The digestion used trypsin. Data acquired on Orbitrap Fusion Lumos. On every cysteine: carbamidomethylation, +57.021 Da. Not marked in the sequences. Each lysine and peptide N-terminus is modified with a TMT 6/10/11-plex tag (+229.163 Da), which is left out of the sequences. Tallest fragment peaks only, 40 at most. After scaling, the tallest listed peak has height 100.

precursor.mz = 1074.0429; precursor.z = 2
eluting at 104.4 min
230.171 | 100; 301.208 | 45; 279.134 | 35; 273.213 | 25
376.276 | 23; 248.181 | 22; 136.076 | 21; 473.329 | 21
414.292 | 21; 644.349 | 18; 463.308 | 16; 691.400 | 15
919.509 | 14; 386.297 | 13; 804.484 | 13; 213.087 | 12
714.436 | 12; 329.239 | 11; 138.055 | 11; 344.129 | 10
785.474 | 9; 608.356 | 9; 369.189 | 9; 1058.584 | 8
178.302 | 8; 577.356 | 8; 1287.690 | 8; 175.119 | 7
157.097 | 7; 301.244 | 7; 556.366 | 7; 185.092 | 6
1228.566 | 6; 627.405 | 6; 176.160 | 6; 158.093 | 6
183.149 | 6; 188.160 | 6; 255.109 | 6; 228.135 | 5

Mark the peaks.
279.134 y2+ | 1228.566 y10+ | 301.208 b1+ | 414.292 b2+ | 577.356 b3+ | 691.400 b4+ | 804.484 b5+ | 919.509 b6+ | 1287.690 b9+ | 644.349 b9++ | 1058.584 b7-NH3+ | 273.213 a1+ | 386.297 a2+ | 157.097 SP-CO internal | 185.092 SP internal | 213.087 PD internal | 228.135 NI internal | 344.129 PDM internal | 369.189 DRP internal | 136.076 imm Y | 230.171 intact tag

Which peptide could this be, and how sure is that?
AIYNIDRPDMISYSPY (confident)

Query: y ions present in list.
y2 and y10.

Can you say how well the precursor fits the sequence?
The computed m/z is 1074.0377; the error is therefore +4.9 ppm.

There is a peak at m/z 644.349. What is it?
It is b9++ at m/z 644.349: the first 9 residues (AIYNIDRPD), charge 2+.